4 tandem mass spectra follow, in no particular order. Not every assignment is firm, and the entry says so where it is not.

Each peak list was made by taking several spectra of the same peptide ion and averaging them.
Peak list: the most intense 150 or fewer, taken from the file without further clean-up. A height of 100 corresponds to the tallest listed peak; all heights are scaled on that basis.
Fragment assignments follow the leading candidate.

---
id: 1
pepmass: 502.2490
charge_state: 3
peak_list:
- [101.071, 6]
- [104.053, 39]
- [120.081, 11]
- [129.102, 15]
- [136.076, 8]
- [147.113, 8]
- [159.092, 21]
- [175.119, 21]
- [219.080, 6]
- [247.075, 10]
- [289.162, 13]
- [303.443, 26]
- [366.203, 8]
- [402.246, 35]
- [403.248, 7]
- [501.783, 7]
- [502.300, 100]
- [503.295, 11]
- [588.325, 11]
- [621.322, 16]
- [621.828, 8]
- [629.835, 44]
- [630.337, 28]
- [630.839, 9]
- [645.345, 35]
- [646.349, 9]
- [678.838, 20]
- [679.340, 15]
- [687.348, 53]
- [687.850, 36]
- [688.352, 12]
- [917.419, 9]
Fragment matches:
101.071  immonium Q
104.053  immonium M
159.092  immonium W
175.119  y1
219.080  a2
247.075  b2
289.162  y2
402.246  y3
403.248  y3 M+1
588.325  y4
621.322  y10-NH3^2
621.828  y10-NH3^2 M+1
629.835  y10^2
630.337  y10^2 M+1
630.839  y10^2 M+2
645.345  y5
646.349  y5 M+1
678.838  y11-NH3^2
679.340  y11-NH3^2 M+1
687.348  y11^2
687.850  y11^2 M+1
688.352  y11^2 M+2
917.419  b8
Candidate sequences:
#1 MDLRESQGWLNR | almost certain
Mods: none | Monoisotopic mass: 1503.7252 Da | Matched intensity: 70% | Cleavages seen: 7 of 11

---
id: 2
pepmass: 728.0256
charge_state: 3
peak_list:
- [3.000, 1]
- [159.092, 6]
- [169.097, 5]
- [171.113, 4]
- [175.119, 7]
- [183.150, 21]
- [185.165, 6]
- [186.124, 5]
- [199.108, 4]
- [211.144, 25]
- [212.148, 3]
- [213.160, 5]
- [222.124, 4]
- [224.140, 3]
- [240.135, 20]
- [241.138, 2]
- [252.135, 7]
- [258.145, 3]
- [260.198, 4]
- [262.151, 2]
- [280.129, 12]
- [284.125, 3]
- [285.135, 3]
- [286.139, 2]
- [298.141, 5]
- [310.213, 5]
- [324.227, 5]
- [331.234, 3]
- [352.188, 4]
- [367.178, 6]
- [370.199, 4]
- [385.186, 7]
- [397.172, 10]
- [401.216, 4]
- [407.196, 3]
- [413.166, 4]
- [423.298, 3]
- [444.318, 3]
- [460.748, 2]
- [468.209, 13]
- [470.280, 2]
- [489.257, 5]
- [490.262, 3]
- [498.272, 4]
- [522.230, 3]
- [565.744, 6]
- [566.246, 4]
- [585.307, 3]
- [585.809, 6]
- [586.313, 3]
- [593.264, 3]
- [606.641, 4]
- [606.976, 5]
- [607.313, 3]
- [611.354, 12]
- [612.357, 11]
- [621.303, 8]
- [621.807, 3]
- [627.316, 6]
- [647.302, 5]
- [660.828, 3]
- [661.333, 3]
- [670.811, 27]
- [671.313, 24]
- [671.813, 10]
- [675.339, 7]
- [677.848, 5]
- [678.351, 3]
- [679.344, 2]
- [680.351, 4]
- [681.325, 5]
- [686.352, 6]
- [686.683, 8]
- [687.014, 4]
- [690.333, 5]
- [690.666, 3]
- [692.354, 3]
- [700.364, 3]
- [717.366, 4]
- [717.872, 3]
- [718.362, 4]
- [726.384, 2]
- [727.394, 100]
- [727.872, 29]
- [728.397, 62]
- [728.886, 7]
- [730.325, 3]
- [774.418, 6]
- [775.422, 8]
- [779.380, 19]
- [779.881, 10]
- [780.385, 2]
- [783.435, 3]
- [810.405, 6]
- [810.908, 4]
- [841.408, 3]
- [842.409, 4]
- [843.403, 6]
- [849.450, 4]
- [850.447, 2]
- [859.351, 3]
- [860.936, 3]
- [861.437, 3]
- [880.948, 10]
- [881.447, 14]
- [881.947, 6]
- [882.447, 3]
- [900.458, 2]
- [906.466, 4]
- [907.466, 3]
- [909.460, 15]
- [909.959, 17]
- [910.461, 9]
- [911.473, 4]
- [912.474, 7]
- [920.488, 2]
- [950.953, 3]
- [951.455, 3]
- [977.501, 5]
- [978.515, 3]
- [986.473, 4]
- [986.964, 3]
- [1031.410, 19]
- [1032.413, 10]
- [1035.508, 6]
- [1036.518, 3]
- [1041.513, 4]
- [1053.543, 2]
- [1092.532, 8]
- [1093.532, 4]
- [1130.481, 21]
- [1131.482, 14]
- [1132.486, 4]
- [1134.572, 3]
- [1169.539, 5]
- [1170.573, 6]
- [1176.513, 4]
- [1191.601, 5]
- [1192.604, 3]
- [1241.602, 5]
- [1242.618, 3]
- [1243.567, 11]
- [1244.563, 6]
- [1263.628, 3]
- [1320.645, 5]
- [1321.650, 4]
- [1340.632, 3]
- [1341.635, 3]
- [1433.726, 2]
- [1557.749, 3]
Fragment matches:
175.119  y1
183.150  a2
211.144  b2
212.148  b2 M+1
262.151  y2
352.188  y6^2
681.325  y12^2
686.352  y6-NH3
690.333  y19^3
690.666  y19^3 M+1
779.380  y14^2
779.881  y14^2 M+1
780.385  y14^2 M+2
950.953  y17^2
951.455  y17^2 M+1
986.473  y18^2
986.964  y18^2 M+1
1176.513  y10
1557.749  y14
Candidate sequences:
#1 LPADEVPVGKDENDNVEVSR | highly likely
Mods: none | Monoisotopic mass: 2181.0550 Da | Matched intensity: 13% | Cleavages seen: 9 of 19

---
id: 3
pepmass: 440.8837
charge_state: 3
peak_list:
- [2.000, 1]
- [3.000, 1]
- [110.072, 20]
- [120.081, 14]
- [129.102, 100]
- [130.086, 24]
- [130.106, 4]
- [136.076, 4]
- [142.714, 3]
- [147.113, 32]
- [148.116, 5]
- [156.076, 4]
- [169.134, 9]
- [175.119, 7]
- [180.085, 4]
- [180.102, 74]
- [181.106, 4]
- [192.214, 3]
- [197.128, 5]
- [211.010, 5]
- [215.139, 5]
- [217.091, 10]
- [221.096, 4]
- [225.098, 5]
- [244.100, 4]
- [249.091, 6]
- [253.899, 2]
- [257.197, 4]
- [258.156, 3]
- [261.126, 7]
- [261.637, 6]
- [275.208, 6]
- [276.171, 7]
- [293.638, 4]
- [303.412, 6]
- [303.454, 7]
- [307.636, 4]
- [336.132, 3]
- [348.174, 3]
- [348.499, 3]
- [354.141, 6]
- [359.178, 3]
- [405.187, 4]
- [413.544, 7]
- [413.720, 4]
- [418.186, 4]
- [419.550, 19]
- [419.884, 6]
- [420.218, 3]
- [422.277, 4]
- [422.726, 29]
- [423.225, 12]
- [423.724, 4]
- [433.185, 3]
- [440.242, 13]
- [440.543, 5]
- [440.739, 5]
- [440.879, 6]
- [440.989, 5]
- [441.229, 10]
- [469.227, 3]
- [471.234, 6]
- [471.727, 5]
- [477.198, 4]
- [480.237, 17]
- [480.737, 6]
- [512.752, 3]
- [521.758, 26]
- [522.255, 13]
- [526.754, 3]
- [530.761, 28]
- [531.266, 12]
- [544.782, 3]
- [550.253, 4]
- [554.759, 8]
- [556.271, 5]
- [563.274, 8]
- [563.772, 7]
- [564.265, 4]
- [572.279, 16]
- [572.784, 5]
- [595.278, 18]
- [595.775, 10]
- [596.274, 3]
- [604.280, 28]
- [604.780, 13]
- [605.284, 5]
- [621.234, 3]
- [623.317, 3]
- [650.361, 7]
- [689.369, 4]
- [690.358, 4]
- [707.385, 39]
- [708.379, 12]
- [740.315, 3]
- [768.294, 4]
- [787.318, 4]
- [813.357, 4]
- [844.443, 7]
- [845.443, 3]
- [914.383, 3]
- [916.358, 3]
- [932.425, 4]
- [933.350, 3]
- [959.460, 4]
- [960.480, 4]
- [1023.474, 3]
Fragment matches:
110.072  immonium H
120.081  immonium F
129.102  y1-H2O
130.086  y1-NH3
130.106  y1-H2O M+1
147.113  y1
148.116  y1 M+1
197.128  b2-CH4SO
221.096  internal M[Oxidation]T-CO
249.091  internal M[Oxidation]T
257.197  y2-H2O
261.126  b2
275.208  y2
276.171  internal FK
307.636  b5^2
336.132  internal TN[Deamidated]H-H2O
354.141  internal TN[Deamidated]H
419.550  precursor-CH4SO^3
419.884  precursor-CH4SO^3 M+1
420.218  precursor-CH4SO^3 M+2
422.277  y3
422.726  y8^2
423.225  y8^2 M+1
423.724  y8^2 M+2
440.879  precursor^3
471.727  y9-NH3^2
477.198  b4
480.237  y9^2
480.737  y9^2 M+1
521.758  y10-H2O^2
522.255  y10-H2O^2 M+1
530.761  y10^2
531.266  y10^2 M+1
572.279  y11-CH4SO^2
572.784  y11-CH4SO^2 M+1
595.278  y11-H2O^2
595.775  y11-H2O^2 M+1
596.274  y11-H2O^2 M+2
604.280  y11^2
604.780  y11^2 M+1
605.284  y11^2 M+2
650.361  y6
690.358  y7-NH3
707.385  y7
708.379  y7 M+1
768.294  b8-NH3
844.443  y8
845.443  y8 M+1
959.460  y9
960.480  y9 M+1
Candidate sequences:
#1 LM[Oxidation]TN[Deamidated]HGGGNFKK | almost certain
Mods: oxidation on M2 and deamidation on N4 | Monoisotopic mass: 1319.6292 Da | Matched intensity: 66% | Cleavages seen: 9 of 11

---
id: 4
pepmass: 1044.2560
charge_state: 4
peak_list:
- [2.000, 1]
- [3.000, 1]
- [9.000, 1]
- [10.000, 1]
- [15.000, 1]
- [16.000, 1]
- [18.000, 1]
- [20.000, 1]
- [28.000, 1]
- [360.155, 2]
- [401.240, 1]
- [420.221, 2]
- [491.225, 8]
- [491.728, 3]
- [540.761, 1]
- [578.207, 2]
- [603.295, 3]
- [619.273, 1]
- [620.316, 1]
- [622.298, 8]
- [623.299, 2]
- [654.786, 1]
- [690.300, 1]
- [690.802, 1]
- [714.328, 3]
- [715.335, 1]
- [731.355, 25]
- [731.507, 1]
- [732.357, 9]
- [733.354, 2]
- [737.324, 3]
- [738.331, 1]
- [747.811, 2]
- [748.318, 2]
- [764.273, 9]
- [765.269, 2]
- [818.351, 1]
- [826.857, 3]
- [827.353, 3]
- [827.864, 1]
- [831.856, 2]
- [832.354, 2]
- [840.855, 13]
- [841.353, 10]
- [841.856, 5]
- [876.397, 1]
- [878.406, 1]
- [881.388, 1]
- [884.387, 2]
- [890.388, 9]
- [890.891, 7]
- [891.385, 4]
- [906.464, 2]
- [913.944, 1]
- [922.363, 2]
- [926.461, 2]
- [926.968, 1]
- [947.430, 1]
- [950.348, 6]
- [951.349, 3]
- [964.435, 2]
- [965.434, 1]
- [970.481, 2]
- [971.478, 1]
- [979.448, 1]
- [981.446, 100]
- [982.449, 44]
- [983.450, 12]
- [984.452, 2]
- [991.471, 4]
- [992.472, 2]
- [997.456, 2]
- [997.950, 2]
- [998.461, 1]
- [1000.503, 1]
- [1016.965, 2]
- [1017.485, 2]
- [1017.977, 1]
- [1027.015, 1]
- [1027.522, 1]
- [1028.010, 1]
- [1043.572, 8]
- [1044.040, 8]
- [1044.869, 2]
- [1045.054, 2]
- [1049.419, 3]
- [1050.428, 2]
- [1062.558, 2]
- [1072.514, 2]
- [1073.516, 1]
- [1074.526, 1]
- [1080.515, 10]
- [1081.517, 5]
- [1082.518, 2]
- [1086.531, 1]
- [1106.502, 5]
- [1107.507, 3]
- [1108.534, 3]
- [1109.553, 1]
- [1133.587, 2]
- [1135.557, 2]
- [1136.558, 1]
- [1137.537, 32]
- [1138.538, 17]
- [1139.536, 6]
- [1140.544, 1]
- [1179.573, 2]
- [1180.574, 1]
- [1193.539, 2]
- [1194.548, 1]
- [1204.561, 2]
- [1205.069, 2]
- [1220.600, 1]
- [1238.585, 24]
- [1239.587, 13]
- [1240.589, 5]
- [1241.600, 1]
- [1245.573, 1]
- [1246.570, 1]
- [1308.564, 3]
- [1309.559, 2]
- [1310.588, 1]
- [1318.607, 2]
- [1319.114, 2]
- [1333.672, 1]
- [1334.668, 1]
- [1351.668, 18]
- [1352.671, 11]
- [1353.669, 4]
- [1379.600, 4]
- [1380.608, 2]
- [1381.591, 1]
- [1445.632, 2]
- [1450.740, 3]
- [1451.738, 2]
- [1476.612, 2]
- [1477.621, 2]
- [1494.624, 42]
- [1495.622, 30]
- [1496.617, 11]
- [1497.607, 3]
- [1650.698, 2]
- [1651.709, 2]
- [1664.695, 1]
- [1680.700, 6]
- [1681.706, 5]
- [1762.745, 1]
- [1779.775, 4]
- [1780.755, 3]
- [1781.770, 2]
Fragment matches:
360.155  internal PFD
578.207  internal PYDSD
603.295  b5
714.328  b6-NH3
715.335  internal PMNFQP
731.355  b6
732.357  b6 M+1
733.354  b6 M+2
991.471  b8
992.472  b8 M+1
1106.502  b9
1107.507  b9 M+1
1193.539  b10
1194.548  b10 M+1
1308.564  b11
1309.559  b11 M+1
1379.600  b12
1380.608  b12 M+1
1381.591  b12 M+2
1476.612  b13-H2O
1477.621  b13-H2O M+1
1494.624  b13
1495.622  b13 M+1
1496.617  b13 M+2
1497.607  b13 M+3
1680.700  b14
1681.706  b14 M+1
1762.745  b15-NH3
1779.775  b15
1780.755  b15 M+1
1781.770  b15 M+2
Candidate sequences:
#1 LPMNFQPYDSDADWVITGVPFDMATSGRAGGRHGPAAIR | more likely than not
#2 PLMNFQPYDSDADWVITGVPFDMATSGRAGGRHGPAAIR | less likely

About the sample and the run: The specimen is from Escherichia coli. The data were collected using HCD fragmentation.